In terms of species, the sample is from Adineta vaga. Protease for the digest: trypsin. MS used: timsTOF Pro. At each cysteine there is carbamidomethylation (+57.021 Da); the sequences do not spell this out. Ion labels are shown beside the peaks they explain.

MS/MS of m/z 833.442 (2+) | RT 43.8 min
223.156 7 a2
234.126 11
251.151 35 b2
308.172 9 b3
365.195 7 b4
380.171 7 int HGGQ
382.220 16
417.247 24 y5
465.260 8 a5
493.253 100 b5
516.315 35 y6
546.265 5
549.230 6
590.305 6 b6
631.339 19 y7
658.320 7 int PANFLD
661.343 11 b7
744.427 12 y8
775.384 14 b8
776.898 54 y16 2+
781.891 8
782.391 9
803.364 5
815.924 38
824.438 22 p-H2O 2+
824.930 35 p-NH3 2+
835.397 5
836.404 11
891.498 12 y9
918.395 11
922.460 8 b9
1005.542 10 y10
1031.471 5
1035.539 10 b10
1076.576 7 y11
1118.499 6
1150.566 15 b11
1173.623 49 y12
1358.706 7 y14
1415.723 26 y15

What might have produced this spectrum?
LHGGQPANFLDVGGGVK, 0.99

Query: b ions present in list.
b2, b3, b4, b5, b6, b7, b8, b9, b10 and b11.

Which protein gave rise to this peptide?
Succinate--CoA ligase [GDP-forming] subunit beta, mitochondrial (EDS130_LOCUS8621, A0A813XYJ7, Adineta ricciae), residues 321 to 337; number of other genes with the same peptide: 8.

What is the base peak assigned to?
The m/z 493.253 peak is b5, meaning the first 5 residues (LHGGQ), charge 1+.

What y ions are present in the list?
y5, y6, y7, y8, y9, y10, y11, y12, y14, y15 and y16.